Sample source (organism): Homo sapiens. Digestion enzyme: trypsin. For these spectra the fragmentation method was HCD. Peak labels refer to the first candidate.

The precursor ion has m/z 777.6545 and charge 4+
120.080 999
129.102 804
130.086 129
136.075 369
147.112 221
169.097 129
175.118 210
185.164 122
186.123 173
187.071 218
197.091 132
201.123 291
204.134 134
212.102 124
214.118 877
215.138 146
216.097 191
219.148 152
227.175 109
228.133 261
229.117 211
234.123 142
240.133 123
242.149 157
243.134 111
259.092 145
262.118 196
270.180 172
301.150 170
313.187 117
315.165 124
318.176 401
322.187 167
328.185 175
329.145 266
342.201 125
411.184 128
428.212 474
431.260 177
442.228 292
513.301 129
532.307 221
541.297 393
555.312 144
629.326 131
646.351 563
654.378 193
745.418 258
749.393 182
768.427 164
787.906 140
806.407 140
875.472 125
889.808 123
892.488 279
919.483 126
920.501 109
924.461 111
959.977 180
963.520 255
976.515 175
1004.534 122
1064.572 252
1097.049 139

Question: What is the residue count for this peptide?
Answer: Number of residues: 28.

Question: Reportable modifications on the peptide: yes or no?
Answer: No, none to report.

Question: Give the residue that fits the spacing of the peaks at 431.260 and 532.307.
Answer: The step is 101.047; threonine (T) has residue mass 101.048 and matches it.

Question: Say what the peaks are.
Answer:
147.112	y1 +K
204.134	y2 +G
318.176	y3 +N
431.260	y4 +L
532.307	y5 +T
646.351	y6 +N
745.418	y7 +V
892.488	y8 +F
963.520	y9 +A
1064.572	y10 +T
1097.049	y20++
214.118	b2 +VN
313.187	b3 +V
428.212	b4 +D
541.297	b5 +I
654.378	b6 +I
768.427	b7 +N
129.102	y1-H2O
130.086	y1-NH3
301.150	y3-NH3
629.326	y6-NH3
315.165	y6-NH3++
197.091	b2-NH3
411.184	b4-NH3
186.123	a2
513.301	a5
187.071	internal GE
201.123	internal DI-CO
215.138	internal LT
216.097	internal NT
227.175	internal II
228.133	internal IN
229.117	internal DI
234.123	internal NF-CO
259.092	internal EE
262.118	internal NF
328.185	internal VDI
329.145	internal NVD
342.201	internal DII
442.228	internal NVDI
120.080	Imm-F

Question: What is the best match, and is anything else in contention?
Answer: VNVDIINFGEEEVNTEKLTAFVNTLNGK
Conf.: 0.99